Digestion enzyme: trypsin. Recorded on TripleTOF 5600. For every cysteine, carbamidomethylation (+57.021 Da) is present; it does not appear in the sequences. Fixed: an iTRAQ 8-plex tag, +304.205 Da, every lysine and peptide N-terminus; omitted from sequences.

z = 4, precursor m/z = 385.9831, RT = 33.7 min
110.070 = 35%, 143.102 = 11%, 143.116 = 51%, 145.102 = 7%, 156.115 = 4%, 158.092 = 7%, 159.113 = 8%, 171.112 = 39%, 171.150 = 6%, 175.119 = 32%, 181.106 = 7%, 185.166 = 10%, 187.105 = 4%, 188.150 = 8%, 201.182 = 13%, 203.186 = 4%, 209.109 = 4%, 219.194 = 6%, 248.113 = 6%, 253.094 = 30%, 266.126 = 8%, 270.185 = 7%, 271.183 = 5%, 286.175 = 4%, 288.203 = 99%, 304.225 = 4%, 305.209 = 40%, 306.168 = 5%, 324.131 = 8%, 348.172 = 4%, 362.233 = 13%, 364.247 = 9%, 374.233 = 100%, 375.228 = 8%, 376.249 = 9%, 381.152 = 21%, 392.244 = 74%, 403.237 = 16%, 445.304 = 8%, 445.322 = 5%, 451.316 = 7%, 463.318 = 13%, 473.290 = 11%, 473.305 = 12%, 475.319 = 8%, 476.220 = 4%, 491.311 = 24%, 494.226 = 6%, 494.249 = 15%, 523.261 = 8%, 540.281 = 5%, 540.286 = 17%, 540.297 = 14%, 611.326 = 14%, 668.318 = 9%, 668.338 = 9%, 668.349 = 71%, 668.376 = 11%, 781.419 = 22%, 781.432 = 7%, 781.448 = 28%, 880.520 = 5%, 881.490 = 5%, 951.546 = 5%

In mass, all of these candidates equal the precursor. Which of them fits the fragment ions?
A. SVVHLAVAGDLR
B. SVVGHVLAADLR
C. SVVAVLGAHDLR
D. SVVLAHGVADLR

Answer: C
Matched b and y ions per candidate: 6 for A, 6 for B, 11 for C and 6 for D.

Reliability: 0.99
Peaks accounted for: 175.12: y1, 288.20: y2, 403.24: y3, 540.29: y4, 611.33: y5, 306.17: y5^2+, 668.35: y6, 781.43: y7, 951.55: y9, 392.24: b1, 491.31: b2, 158.09: y1-17, 523.26: y4-17, 473.31: b2-18, 364.25: a1, 463.32: a2, 143.12: internal VA-28, 171.11: internal VA, 253.09: internal HD, 266.13: internal GAH, 324.13: internal AHD, 381.15: internal GAHD, 110.07: imm(H)